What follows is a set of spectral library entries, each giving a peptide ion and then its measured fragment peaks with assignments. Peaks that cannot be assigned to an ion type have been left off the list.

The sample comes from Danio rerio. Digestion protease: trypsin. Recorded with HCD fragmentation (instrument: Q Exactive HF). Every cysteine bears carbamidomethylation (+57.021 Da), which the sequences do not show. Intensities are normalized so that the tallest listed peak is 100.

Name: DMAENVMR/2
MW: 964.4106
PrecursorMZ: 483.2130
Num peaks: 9
175.119 17 y(1)+
201.086 9 internal-AE
219.080 76 a(2)+
247.075 25 b(2)+
306.159 11 y(2)+
414.200 6 internal-AENV
519.273 33 y(4)+
648.316 41 y(5)+
719.349 100 y(6)+
Probability: 0.98

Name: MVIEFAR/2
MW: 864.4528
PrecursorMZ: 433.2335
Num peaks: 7
175.119 17 y(1)+
203.121 76 a(2)+
231.116 20 b(2)+
393.224 18 y(3)+
522.265 25 y(4)+
635.351 100 y(5)+
734.420 18 y(6)+
Probability: 0.99